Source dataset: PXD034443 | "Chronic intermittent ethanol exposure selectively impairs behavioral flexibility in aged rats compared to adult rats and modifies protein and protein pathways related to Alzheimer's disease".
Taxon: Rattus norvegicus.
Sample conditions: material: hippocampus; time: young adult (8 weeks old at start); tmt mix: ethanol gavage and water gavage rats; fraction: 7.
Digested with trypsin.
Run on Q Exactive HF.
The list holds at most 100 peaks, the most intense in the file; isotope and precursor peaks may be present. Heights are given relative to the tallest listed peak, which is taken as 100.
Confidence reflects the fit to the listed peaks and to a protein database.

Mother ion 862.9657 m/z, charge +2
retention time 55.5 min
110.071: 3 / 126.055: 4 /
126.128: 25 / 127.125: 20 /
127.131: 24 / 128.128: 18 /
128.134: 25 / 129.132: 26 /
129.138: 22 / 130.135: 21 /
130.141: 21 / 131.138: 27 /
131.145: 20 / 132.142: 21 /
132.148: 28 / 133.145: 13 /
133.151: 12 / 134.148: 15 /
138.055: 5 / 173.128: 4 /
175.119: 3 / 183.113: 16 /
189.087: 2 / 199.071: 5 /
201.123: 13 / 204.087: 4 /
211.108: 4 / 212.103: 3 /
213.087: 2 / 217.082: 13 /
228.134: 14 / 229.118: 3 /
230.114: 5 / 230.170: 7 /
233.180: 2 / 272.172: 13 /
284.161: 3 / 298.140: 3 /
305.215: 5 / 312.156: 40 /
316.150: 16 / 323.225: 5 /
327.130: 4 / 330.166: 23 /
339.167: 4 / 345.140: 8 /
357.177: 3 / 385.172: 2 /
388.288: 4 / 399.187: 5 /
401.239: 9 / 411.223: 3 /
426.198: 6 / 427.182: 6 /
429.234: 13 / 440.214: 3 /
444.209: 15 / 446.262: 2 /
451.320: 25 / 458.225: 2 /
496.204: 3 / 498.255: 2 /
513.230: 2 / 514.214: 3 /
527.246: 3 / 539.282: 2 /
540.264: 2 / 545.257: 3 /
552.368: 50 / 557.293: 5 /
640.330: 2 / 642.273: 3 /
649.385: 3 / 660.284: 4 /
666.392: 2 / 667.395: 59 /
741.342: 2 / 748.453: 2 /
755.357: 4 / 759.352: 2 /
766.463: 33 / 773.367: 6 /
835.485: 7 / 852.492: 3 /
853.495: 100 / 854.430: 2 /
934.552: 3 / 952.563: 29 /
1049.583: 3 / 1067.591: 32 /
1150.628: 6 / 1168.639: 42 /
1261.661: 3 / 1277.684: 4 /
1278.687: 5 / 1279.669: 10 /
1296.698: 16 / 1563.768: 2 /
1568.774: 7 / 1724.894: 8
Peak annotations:
y1 +K[+304.2071] 451.32
y2 +T 552.37
y3 +D 667.40
y4 +V 766.46
y5 +S 853.50
y6 +V 952.56
y7 +D 1067.59
y8 +T 1168.64
y9 +Q 1296.70
b2 +IS 201.12
b3 +E 330.17
b4 +V 429.23
b5 +Q 557.29
b7 +TD 773.37
y3-H2O 649.39
y4-H2O 748.45
y5-H2O 835.49
y6-H2O 934.55
y7-H2O 1049.58
y8-H2O 1150.63
y9-H2O 1278.69
y9-NH3 1279.67
b2-H2O 183.11
b3-H2O 312.16
b4-H2O 411.22
b5-H2O 539.28
b5-NH3 540.26
b6-H2O 640.33
b7-H2O 755.36
b8-H2O 854.43
a2 173.13
a4 401.24
int(SE-CO) 189.09
int(SE-H2O) 199.07
int(EV-H2O) 211.11
int(QT-H2O) 212.10
int(SE) 217.08
int(VQ) 228.13
int(EV) 229.12
int(QT) 230.11
int(SEV-H2O) 298.14
int(SEV) 316.15
int(QTD-H2O) 327.13
int(EVQ-H2O) 339.17
int(QTD) 345.14
int(EVQ) 357.18
int(SEVQ) 444.21
int(EVQT) 458.23
whole tag 305.22
reporter 126.13
reporter 127.13
reporter 127.13
reporter 128.13
reporter 128.13
reporter 129.13
reporter 129.14
reporter 130.14
reporter 130.14
reporter 131.14
reporter 131.15
reporter 132.14
reporter 132.15
reporter 133.15
reporter 133.15
reporter 134.15
Best hit: ISEVQTDVSVDTK[+304.2071], 99%
Molecular formula: C67[13C]7H126N16[15N]2O28 | Calculated mass: 1723.9164 Da | Precursor mass error: +0.2 ppm | Explained intensity: 88% | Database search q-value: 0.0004 | Order not fixed by the main ion series: I1-S2